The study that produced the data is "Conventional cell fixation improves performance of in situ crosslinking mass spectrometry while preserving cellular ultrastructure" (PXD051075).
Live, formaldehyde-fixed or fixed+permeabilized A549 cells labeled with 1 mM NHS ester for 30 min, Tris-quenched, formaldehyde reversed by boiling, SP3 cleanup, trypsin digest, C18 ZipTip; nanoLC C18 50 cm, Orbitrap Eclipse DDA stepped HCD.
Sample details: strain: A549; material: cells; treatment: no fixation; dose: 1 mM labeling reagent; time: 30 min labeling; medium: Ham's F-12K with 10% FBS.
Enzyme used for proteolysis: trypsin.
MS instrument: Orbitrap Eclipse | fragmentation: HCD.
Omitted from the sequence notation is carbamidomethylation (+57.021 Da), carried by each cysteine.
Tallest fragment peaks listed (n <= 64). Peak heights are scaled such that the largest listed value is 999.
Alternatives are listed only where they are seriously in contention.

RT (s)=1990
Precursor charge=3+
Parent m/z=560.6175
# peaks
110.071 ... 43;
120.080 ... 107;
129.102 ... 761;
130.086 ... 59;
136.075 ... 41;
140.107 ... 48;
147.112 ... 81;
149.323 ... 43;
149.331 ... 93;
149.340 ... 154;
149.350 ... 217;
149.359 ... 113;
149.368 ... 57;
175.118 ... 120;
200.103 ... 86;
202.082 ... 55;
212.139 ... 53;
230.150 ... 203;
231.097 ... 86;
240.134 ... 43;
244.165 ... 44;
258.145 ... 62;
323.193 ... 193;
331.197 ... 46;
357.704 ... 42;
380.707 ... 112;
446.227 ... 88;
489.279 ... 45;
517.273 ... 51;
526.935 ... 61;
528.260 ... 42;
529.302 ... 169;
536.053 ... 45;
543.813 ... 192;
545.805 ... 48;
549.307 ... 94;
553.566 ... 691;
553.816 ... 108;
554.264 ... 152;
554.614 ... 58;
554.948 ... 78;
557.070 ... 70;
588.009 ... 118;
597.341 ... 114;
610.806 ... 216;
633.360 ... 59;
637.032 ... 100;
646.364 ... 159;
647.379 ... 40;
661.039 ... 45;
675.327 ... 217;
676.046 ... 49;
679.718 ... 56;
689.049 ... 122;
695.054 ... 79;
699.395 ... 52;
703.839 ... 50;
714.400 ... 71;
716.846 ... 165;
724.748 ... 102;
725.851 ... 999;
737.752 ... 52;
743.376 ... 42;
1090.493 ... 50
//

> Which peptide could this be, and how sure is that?
TKTEISEMN[+0.9840]RNISR [90%]; alternatively TKTEISEMNRN[+0.9840]ISR [5%]
Too few site-determining ions to place the modification firmly.

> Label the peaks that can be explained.
y1 at 175.118; b2-H2O at 212.139; b2 at 230.150; y5++ at 323.193; b3 at 331.197; y6++ at 380.707; y7++ at 446.227; y4 at 489.279; y13+++ at 526.935; y9++ at 554.264; precursor-H2O+++ at 554.614; precursor-H2O+++ isotope at 554.948; y10++ at 610.806; y11++ at 675.327; y12-H2O++ at 716.846; y12++ at 725.851; y6-NH3 at 743.376; y9-NH3 at 1090.493